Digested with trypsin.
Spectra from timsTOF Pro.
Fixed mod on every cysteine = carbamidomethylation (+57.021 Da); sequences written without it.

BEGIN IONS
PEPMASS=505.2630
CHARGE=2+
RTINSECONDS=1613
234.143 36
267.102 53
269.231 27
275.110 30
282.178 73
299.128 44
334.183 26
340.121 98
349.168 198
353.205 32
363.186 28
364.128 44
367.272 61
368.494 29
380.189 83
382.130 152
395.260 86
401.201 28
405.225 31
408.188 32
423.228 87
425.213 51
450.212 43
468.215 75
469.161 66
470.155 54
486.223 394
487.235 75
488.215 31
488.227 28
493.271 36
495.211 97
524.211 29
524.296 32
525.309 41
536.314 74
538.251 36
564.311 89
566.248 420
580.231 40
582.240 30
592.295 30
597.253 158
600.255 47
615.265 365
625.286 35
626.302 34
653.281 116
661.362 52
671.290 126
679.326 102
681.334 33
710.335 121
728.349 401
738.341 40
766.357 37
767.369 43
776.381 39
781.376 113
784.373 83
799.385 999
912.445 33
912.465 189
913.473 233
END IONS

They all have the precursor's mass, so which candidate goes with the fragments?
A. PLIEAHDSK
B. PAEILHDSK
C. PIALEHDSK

Candidate C, PIALEHDSK.

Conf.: confident, 99%
Assigned peaks: 234.143 y2, 349.168 y3, 486.223 y4, 615.265 y5, 728.349 y6, 799.385 y7, 912.465 y8, 282.178 b3, 395.260 b4, 524.296 b5, 661.362 b6, 776.381 b7, 468.215 y4-H2O, 597.253 y5-H2O, 299.128 y5-H2O++, 710.335 y6-H2O, 781.376 y7-H2O, 340.121 internal-HDS, 380.189 internal-LEH, 382.130 internal-EHD, 469.161 internal-EHDS, 495.211 internal-LEHD